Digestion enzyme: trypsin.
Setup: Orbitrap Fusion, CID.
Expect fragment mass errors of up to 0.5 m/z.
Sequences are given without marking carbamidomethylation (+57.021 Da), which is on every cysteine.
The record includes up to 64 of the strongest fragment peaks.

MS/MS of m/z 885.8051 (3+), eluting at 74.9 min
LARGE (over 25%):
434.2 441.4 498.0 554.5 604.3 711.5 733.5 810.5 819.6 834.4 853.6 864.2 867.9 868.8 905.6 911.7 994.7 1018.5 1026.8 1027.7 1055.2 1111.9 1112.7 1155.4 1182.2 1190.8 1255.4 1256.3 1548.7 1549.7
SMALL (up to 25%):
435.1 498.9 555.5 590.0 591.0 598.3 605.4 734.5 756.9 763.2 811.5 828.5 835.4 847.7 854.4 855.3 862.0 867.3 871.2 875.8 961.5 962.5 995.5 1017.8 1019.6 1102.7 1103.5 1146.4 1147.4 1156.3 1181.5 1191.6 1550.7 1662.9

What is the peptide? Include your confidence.
1) RQQNALVALIAQDSELATEGLSAEQ (99%)

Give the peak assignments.
434.2 y4; 604.3 y6; 733.5 y7; 834.4 y8; 1018.5 y10; 1548.7 y15; 598.3 b5; 810.5 b7; 441.4 b8(2+); 994.7 b9; 498.0 b9(2+); 554.5 b10(2+); 590.0 b11(2+); 819.6 b15(2+); 911.7 b17(2+); 962.5 b18(2+); 1026.8 b19(2+); 1055.2 b20(2+); 1111.9 b21(2+); 1155.4 b22(2+); 1190.8 b23(2+); 1255.4 b24(2+); 1102.7 b21-H2O(2+); 711.5 b13(2+) or b6; 605.4 y6+i; 734.5 y7+i; 811.5 b7+i; 835.4 y8+i; 995.5 b9+i; 1019.6 y10+i; 1549.7 y15+i

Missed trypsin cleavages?
1 missed, following R1.

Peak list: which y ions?
y4, y6, y7, y8, y10 and y15.

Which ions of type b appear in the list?
b5, b7, b8, b9, b10, b11, b15, b17, b18, b19, b20, b21, b22, b23 and b24.